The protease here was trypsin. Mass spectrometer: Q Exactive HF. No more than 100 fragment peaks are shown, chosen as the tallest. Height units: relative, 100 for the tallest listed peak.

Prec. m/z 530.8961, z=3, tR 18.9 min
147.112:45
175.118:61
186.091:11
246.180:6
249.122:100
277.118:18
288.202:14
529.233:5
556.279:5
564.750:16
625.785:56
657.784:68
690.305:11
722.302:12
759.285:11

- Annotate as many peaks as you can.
  147.112: y1; 246.180: y2; 249.122: a2; 277.118: b2; 529.233: y8^2; 556.279: y4; 564.750: y9^2; 625.785: y11-CH4SO^2; 657.784: y11^2; 690.305: y12-CH4SO^2; 722.302: y12^2

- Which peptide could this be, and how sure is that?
  FEGEARDN[+0.9840]DYM[+15.9949]VK [good]

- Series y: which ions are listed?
  y1, y2, y4, y8, y9, y11 and y12.

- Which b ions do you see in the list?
  b2.